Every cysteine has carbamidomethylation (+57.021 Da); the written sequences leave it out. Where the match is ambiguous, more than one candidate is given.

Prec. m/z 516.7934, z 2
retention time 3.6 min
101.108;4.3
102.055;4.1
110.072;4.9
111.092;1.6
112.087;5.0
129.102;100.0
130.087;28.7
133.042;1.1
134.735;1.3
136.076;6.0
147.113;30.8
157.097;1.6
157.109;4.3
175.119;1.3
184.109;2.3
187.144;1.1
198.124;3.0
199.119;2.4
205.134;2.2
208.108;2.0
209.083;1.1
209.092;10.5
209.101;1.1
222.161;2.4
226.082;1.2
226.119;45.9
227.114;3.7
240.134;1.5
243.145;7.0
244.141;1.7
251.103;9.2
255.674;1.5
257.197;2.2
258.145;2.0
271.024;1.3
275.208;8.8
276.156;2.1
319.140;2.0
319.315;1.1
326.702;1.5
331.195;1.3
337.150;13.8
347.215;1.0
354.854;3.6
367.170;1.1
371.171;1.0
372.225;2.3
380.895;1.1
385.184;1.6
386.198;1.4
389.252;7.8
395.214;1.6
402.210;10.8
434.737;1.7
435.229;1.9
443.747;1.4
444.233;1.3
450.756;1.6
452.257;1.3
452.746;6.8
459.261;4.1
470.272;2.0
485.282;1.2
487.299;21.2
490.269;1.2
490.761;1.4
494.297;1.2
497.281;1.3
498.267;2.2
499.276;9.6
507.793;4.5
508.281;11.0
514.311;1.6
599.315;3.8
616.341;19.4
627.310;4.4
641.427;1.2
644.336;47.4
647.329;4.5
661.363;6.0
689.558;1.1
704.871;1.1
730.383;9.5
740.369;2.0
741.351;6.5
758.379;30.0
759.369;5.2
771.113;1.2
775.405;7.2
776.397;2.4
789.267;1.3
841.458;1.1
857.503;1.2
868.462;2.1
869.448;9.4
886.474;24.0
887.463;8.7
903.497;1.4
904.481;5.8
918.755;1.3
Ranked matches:
- RSASLENKK | 99%
Modifications: none
Calculated mass: 1031.5724 Da
Precursor error: -0.1 ppm
Share of listed intensity explained: 60%
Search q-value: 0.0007
Protein match: Tight junction protein 1 (Tjp1, P39447)
Location: 1274-1282
Observed mass: 1031.572 Da
Residues the ladder does not order: R1-S2, A3-S4, L5-E6
Matched peaks:
| m/z | ion |
|---|---|
| 129.10 | y1-H2O |
| 644.34 | b6 |
| 147.11 | y1 |
| 758.38 | b7 |
| 130.09 | y1-NH3 |
| 886.47 | b8 |
| 616.34 | a6 |
| 508.28 | prec-NH3²⁺ |
| 402.21 | b4 |
| 730.38 | a7 |
| 869.45 | b8-NH3 |
| 275.21 | y2 |
| 389.25 | y3 |
| 741.35 | b7-NH3 |
| 112.09 | R-NH3 immonium |
| 507.79 | prec-H2O²⁺ |
| 627.31 | b6-NH3 |
| 101.11 | K immonium |
| 102.06 | E immonium |
| 227.11 | b2-NH3 |
| 372.23 | y3-NH3 |
| 498.27 | b5-NH3 |
| 257.20 | y2-H2O |
| 868.46 | b8-H2O |
| 740.37 | b7-H2O |
| 435.23 | b8-NH3²⁺ |
| 434.74 | b8-H2O²⁺ |
| 244.14 | b2 |
| 385.18 | b4-NH3 |
| 497.28 | b5-H2O |

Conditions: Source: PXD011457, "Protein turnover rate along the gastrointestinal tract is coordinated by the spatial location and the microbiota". Species of origin: Mus musculus. Sample details: fraction: SAX fraction pH 11. Enzyme: trypsin. The fragments were produced by HCD.